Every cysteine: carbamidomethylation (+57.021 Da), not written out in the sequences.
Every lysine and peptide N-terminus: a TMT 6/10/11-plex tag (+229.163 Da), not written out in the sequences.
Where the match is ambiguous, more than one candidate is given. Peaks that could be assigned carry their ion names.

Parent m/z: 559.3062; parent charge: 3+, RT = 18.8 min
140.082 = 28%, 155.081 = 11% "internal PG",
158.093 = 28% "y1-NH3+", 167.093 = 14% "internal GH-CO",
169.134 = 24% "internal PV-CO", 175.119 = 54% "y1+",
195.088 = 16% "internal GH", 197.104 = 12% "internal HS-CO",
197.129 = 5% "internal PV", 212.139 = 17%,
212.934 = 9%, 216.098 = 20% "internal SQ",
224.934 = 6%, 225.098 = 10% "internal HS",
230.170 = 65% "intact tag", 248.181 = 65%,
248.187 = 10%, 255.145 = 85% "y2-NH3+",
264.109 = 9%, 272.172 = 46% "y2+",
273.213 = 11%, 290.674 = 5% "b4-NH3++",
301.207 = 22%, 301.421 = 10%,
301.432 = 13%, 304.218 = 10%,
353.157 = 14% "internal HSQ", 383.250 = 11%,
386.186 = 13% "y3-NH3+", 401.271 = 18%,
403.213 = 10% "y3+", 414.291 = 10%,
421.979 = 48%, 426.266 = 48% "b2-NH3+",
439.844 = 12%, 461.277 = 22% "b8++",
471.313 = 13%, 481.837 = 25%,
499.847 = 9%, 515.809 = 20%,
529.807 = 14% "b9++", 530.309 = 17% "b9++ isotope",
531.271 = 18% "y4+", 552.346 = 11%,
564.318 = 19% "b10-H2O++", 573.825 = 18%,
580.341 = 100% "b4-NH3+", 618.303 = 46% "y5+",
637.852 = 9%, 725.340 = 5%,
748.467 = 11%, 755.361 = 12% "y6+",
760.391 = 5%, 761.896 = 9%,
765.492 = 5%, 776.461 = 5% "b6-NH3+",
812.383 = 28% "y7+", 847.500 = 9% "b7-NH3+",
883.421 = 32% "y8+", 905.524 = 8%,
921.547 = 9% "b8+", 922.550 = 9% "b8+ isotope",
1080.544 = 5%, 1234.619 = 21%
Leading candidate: GRPGPVAGHSQMPR
Match probability: 99%
Close rivals: none found
Mass error: +1.7 ppm
Explained intensity: 63%
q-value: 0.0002
Source protein: Protein transport protein Sec31A (Sec31a, Q3UPL0)
Position in protein: 811-824
Protein's organism: Mus musculus
Order not shown by the fragments: G1-V6

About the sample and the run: Sample source (organism): Mus musculus. Recorded for this sample: run type: fraction series; material: hippocampus; time: 12 months of age; extract: RIPA-insoluble fraction (8 M urea, 2% SDS); tmt mix: wild type and N40K transgenic; fraction: 33. The digest was prepared with trypsin. Data were collected with HCD fragmentation on Q Exactive HF.